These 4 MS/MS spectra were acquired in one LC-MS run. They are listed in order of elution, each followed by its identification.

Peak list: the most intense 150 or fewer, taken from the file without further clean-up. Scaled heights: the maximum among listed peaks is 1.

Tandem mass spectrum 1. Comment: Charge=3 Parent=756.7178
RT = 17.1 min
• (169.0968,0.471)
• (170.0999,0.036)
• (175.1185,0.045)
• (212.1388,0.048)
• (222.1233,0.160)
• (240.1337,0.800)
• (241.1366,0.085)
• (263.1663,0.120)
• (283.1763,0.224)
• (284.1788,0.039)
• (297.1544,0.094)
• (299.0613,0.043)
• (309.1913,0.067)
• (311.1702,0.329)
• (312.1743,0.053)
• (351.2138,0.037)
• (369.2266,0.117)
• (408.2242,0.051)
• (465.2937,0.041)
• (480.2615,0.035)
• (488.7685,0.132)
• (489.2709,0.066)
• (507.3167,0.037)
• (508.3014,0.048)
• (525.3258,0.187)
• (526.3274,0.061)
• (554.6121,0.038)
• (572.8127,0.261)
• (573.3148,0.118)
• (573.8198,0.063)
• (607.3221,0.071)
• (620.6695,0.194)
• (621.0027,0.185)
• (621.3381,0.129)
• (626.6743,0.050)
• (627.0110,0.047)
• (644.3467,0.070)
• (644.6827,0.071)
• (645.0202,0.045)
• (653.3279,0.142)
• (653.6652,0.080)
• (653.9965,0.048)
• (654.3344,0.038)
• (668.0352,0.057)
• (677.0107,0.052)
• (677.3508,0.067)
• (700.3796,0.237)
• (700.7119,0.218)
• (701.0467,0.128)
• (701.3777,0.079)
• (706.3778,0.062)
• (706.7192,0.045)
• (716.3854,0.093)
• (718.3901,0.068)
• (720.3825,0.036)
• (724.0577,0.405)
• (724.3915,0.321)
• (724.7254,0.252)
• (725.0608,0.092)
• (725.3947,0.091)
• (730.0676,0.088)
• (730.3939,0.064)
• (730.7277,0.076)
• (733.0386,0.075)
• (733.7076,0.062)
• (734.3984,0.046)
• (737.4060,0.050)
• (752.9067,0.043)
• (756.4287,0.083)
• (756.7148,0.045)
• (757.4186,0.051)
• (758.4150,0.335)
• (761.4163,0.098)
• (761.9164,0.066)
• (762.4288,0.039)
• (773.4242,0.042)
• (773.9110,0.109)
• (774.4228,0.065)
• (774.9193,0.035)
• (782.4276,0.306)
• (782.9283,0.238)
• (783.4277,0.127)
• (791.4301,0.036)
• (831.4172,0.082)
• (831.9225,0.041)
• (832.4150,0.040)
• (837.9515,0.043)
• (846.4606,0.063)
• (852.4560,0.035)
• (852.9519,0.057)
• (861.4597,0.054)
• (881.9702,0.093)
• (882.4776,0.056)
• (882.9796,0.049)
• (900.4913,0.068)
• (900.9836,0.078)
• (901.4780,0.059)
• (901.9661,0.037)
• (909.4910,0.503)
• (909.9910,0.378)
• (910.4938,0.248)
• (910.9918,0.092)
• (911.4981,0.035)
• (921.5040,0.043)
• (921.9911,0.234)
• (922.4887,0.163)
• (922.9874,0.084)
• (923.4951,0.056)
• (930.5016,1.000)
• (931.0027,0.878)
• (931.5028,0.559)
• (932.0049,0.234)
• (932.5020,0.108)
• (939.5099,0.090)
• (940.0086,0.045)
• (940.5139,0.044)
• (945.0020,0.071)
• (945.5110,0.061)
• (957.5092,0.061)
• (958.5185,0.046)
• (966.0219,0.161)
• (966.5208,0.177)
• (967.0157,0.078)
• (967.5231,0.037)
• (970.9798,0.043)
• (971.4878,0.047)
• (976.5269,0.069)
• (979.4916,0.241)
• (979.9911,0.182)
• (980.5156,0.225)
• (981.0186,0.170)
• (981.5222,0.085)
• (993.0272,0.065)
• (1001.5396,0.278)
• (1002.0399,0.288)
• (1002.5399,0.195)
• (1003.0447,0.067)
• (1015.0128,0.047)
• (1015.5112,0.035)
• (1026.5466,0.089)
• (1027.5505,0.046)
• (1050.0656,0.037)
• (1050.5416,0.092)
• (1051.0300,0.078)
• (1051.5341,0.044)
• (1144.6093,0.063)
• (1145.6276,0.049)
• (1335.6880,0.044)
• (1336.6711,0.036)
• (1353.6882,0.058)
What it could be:
1. APAAPAQPPRS[Phospho]PAPAAPDRPPR, 0.90
Mods: phosphorylation on S11
Calculated monoisotopic mass: 2267.1324 Da
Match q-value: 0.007
Order not fixed by the main ion series: A6-Q7, P8-S11, P12-A13, P14-A16, P17-D18
Identified fragments: 169.0968 is b2+ | 170.0999 is b2+ iso1 | 175.1185 is y1+ | 212.1388 is a3+ | 222.1233 is b3-H2O+ | 240.1337 is b3+ | 241.1366 is b3+ iso1 | 263.1663 is y4++ | 283.1763 is a4+ | 284.1788 is a4+ iso1 | 297.1544 is internal PAQ | 311.1702 is b4+ | 312.1743 is b4+ iso1 | 351.2138 is y3-H2O+ | 369.2266 is y3+ | 408.2242 is b5+ | 480.2615 is y9-NH3++ | 488.7685 is y9++ | 489.2709 is y9++ iso1 | 507.3167 is y4-H2O+ | 508.3014 is y4-NH3+ | 525.3258 is y4+ | 526.3274 is y4+ iso1 | 572.8127 is y11++ | 573.3148 is y11++ iso1 | 573.8198 is y11++ iso2 | 607.3221 is b7+ | 677.0107 is y19+++ | 677.3508 is y19+++ iso1 | 720.3825 is y6-NH3+ | 724.0577 is precursor-H3PO4+++ | 724.3915 is precursor-H3PO4+++ iso1 | 724.7254 is precursor-H3PO4+++ iso2 | 725.0608 is precursor-H3PO4+++ iso3 | 733.0386 is y21+++ | 737.4060 is y6+ | 756.7148 is precursor+++ | 782.4276 is y15-H3PO4++ | 782.9283 is y15-H3PO4++ iso1 | 783.4277 is y15-H3PO4++ iso2 | 831.4172 is y15++ | 831.9225 is y15++ iso1 | 846.4606 is y16-H3PO4++ | 861.4597 is y8-H2O+ | 881.9702 is y17-H3PO4++ | 882.4776 is y17-H3PO4++ iso1 | 882.9796 is y17-H3PO4++ iso2 | 930.5016 is y18-H3PO4++ | 931.0027 is y18-H3PO4++ iso1 | 931.5028 is y18-H3PO4++ iso2 | 932.0049 is y18-H3PO4++ iso3 | 939.5099 is b10-H2O+ | 940.5139 is b10-H2O+ iso1 | 966.0219 is y19-H3PO4++ | 966.5208 is y19-H3PO4++ iso1 | 967.0157 is y19-H3PO4++ iso2 | 967.5231 is y19-H3PO4++ iso3 | 970.9798 is y18-NH3++ | 971.4878 is y18-NH3++ iso1 | 976.5269 is y9+ | 979.4916 is y18++ | 979.9911 is y18++ iso1 | 1001.5396 is y20-H3PO4++ | 1002.0399 is y20-H3PO4++ iso1 | 1002.5399 is y20-H3PO4++ iso2 | 1003.0447 is y20-H3PO4++ iso3 | 1015.0128 is y19++ | 1015.5112 is y19++ iso1 | 1026.5466 is b11-H3PO4+ | 1027.5505 is b11-H3PO4+ iso1 | 1050.0656 is y21-H3PO4++ | 1050.5416 is y20++ | 1144.6093 is y11+

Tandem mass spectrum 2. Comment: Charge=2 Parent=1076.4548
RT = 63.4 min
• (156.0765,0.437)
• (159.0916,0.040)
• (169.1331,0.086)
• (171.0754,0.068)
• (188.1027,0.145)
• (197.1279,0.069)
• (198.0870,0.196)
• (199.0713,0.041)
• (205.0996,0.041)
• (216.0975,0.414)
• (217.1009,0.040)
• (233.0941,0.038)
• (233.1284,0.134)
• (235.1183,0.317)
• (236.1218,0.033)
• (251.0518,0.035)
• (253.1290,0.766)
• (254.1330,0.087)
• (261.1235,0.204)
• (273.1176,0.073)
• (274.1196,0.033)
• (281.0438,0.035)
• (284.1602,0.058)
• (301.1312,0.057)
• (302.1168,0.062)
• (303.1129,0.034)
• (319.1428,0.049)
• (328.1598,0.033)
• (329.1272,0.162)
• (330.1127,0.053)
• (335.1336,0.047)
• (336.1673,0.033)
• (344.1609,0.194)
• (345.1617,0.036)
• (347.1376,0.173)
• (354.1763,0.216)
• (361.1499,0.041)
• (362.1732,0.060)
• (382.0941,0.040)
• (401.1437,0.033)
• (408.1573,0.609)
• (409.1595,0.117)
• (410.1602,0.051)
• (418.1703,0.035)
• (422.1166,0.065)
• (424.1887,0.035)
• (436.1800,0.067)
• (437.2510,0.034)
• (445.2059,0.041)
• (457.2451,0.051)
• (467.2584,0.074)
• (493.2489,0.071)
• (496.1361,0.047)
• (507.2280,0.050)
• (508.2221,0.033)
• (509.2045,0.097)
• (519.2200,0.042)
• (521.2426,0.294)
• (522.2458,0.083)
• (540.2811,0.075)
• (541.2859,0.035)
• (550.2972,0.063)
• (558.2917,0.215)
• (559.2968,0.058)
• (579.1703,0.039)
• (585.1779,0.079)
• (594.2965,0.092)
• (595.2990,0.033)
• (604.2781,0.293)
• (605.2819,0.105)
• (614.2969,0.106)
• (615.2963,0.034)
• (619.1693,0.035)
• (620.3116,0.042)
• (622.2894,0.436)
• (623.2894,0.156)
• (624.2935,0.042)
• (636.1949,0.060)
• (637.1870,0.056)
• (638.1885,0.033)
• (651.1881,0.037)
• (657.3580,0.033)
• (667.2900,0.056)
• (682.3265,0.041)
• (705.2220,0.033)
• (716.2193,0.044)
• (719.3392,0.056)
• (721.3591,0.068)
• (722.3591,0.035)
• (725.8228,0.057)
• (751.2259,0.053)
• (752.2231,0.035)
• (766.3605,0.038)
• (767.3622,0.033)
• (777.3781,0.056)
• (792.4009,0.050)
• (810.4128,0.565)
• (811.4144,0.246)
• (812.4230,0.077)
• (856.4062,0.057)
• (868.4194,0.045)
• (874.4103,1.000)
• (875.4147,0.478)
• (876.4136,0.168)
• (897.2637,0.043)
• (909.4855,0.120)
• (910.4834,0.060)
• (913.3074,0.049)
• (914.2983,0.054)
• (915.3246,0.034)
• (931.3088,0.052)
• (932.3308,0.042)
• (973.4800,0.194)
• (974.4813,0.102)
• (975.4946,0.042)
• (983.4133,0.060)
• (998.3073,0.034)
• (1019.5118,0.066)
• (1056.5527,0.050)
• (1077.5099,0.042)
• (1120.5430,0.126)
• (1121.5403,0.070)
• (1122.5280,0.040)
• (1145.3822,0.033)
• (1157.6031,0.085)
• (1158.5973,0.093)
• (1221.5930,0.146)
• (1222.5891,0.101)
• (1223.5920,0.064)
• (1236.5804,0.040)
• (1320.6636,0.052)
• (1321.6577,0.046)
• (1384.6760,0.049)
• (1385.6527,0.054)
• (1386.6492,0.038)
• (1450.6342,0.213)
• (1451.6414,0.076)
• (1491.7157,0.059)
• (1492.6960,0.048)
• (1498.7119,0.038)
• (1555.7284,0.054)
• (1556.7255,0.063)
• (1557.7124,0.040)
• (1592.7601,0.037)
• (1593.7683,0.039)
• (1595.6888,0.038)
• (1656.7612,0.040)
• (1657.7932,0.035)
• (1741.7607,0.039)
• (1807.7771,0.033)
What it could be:
1. NTMC[+45.9877]TGNYTFVPYM[+15.9949]ITPH, 0.90
Identified fragments: 156.0765 is y1+ | 169.1331 is internal VP-CO | 188.1027 is a2+ | 197.1279 is internal VP | 198.0870 is b2-H2O+ | 199.0713 is b2-NH3+ | 205.0996 is internal TM-CO | 216.0975 is b2+ | 217.1009 is b2+ iso1 | 233.0941 is internal TM | 233.1284 is internal PY-CO | 235.1183 is y2-H2O+ | 236.1218 is y2-H2O+ iso1 | 251.0518 is internal C[+45.9877]T | 253.1290 is y2+ | 254.1330 is y2+ iso1 | 261.1235 is internal PY | 273.1176 is internal TGN | 274.1196 is internal TGN iso1 | 281.0438 is internal MC[+45.9877] | 319.1428 is a3+ | 329.1272 is b3-H2O+ | 330.1127 is b3-NH3+ | 335.1336 is internal GNY | 336.1673 is y3-H2O+ | 344.1609 is internal M[+15.9949]IT-H2O | 345.1617 is internal M[+15.9949]IT-H2O iso1 | 347.1376 is b3+ | 354.1763 is y3+ | 362.1732 is internal M[+15.9949]IT | 382.0941 is internal TMC[+45.9877] | 408.1573 is internal PYM[+15.9949] | 409.1595 is internal PYM[+15.9949] iso1 | 410.1602 is internal PYM[+15.9949] iso2 | 422.1166 is internal C[+45.9877]TGN | 424.1887 is internal YM[+15.9949]I | 436.1800 is internal TGNY | 467.2584 is y4+ | 496.1361 is b4+ | 507.2280 is internal VPYM[+15.9949] | 521.2426 is internal PYM[+15.9949]I | 522.2458 is internal PYM[+15.9949]I iso1 | 550.2972 is y5-CH4SO+ | 579.1703 is b5-H2O+ | 614.2969 is y5+ | 615.2963 is y5+ iso1 | 622.2894 is internal PYM[+15.9949]IT | 623.2894 is internal PYM[+15.9949]IT iso1 | 624.2935 is internal PYM[+15.9949]IT iso2 | 636.1949 is b6-H2O+ | 719.3392 is internal PYM[+15.9949]ITP | 751.2259 is b7-NH3+ | 752.2231 is b7-NH3+ iso1 | 810.4128 is y7-CH4SO+ | 811.4144 is y7-CH4SO+ iso1 | 812.4230 is y7-CH4SO+ iso2 | 856.4062 is y7-H2O+ | 874.4103 is y7+ | 875.4147 is y7+ iso1 | 876.4136 is y7+ iso2 | 909.4855 is y8-CH4SO+ | 910.4834 is y8-CH4SO+ iso1 | 913.3074 is b8-H2O+ | 931.3088 is b8+ | 973.4800 is y8+ | 974.4813 is y8+ iso1 | 1056.5527 is y9-CH4SO+ | 1120.5430 is y9+ | 1121.5403 is y9+ iso1 | 1157.6031 is y10-CH4SO+ | 1158.5973 is y10-CH4SO+ iso1 | 1221.5930 is y10+ | 1222.5891 is y10+ iso1 | 1223.5920 is y10+ iso2 | 1320.6636 is y11-CH4SO+ | 1321.6577 is y11-CH4SO+ iso1 | 1491.7157 is y13-CH4SO+ | 1498.7119 is y12+ | 1555.7284 is y13+ | 1556.7255 is y13+ iso1 | 1656.7612 is y14+ | 1741.7607 is y15-CH4SO+

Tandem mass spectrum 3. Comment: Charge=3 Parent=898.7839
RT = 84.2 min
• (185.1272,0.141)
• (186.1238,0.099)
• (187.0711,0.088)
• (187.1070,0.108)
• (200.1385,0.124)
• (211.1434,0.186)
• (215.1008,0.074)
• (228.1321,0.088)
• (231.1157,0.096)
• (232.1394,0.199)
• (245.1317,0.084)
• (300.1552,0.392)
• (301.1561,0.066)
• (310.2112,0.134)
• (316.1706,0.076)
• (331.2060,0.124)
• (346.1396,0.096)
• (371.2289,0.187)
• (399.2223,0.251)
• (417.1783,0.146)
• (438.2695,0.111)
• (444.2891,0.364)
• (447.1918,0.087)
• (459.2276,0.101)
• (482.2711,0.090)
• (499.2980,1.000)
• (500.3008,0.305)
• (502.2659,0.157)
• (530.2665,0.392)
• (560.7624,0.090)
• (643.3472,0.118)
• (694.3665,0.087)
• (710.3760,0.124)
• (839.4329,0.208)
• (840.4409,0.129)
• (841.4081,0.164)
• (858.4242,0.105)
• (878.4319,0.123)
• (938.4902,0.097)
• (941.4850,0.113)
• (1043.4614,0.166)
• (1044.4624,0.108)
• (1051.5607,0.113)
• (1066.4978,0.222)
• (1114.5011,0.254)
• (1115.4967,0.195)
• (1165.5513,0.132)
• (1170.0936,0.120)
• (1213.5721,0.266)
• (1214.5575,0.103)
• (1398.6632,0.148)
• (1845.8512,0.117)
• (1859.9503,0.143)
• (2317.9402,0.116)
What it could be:
1. ALDVMIPLVQSEGQVASDMYCLVGR, 0.90
Identified fragments: 185.1272 is b2+ | 232.1394 is y2+ | 300.1552 is b3+ | 301.1561 is b3+ iso1 | 310.2112 is internal PLV | 316.1706 is internal CLV | 331.2060 is y3+ | 346.1396 is internal DVM | 371.2289 is a4+ | 399.2223 is b4+ | 438.2695 is internal PLVQ | 444.2891 is y4+ | 459.2276 is internal LDVM | 502.2659 is a5+ | 530.2665 is b5+ | 643.3472 is b6+ | 710.3760 is y6+ | 841.4081 is y7+ | 1043.4614 is y9+ | 1044.4624 is y9+ iso1 | 1114.5011 is y10+ | 1115.4967 is y10+ iso1 | 1213.5721 is y11+ | 1398.6632 is y13+

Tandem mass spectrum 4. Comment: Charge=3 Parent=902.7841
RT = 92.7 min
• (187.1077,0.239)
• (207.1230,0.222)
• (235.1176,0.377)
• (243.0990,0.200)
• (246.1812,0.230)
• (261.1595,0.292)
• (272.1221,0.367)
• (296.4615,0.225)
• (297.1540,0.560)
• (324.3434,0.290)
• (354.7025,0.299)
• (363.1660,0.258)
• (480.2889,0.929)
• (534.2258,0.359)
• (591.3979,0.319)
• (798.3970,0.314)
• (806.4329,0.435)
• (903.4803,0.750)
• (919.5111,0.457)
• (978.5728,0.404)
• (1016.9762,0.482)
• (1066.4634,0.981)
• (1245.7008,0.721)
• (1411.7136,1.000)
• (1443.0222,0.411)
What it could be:
1. VSQFLVDGVC[+45.9877]TVANC[+45.9877]VGKELAPHVK via the M+1 peak, 0.90
Identified fragments: 187.1077 is b2+ | 246.1812 is y2+ | 272.1221 is internal VDG | 297.1540 is b3-H2O+ | 363.1660 is internal SQF | 480.2889 is y4+ | 978.5728 is y9+ | 1411.7136 is y13+

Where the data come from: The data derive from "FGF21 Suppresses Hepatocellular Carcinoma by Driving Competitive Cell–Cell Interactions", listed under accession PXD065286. In terms of species, the sample is from Canis lupus familiaris. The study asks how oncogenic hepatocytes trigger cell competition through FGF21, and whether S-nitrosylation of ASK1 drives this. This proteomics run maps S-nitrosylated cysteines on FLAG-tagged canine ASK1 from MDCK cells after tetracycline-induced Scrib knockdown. Conditions of this sample: strain: MDCK; material: cells; genotype: FLAG-tagged ASK1 stable expression with tetracycline-inducible Scrib shRNA; extract: biotin switch, anti-FLAG immunoprecipitation of ASK1, trypsin digest. The sample was digested using trypsin. Mass spectrometer: Q Exactive.